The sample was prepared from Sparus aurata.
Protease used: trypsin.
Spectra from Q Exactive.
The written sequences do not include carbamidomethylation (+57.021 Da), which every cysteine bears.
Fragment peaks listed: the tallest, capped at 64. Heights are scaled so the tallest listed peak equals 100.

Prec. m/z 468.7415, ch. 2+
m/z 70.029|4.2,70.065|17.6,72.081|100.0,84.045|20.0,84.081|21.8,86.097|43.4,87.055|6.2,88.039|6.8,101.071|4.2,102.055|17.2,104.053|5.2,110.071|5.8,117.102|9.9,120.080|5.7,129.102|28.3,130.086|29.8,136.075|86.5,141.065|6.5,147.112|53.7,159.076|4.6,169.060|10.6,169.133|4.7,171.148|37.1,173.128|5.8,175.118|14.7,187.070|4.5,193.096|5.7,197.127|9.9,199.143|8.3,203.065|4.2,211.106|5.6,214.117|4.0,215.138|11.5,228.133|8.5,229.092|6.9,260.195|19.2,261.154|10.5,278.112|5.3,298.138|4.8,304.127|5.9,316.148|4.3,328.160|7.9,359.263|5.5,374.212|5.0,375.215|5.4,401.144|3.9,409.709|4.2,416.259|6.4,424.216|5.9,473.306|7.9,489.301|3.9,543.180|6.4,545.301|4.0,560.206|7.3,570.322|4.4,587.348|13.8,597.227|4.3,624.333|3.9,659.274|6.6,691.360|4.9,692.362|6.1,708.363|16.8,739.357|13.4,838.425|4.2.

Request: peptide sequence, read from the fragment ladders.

From precursor m/z 468.7415 and charge 2+, the neutral mass comes to 935.468 Da.

The y series is read from the C-terminus and starts from water plus a proton (19.018):
y1 147.112: +128.094 = K
y2 260.195: +113.083 = L/I
y3 359.263: +99.068 = V
y4 473.306: +114.043 = N
y5 587.348: +114.042 = N
From the last y ion to the whole peptide (MH+): 349.13 = a gap, perhaps W + Y

What the steps support is {349.13}NNVLK; they leave the rest open. I and L are not distinguished.

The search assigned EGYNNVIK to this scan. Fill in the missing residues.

349.13 = EGY (calculated 349.127)
Calculated mass 935.471 Da; observed 935.468 Da.

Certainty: 99%
Fragment matches: {"72.081": "immonium V", "84.045": "immonium E-H2O", "84.081": "immonium K-NH3", "86.097": "immonium L/I", "87.055": "immonium N", "102.055": "a1", "129.102": "y1-H2O", "130.086": "y1-NH3", "136.075": "immonium Y", "147.112": "y1", "159.076": "a2", "169.060": "b2-H2O", "187.070": "b2", "214.117": "internal NV", "229.092": "internal NN", "260.195": "y2", "278.112": "internal YN", "328.160": "internal NNV", "359.263": "y3", "473.306": "y4", "560.206": "b5-H2O", "570.322": "y5-NH3", "587.348": "y5", "659.274": "b6-H2O"}
Probable second peptide in the scan: VVDSLYNK, charge 2, m/z 469.25; its peaks: b2 199.143, y2 261.154, y3 424.216, y5 624.333, y6 739.357, y7 838.425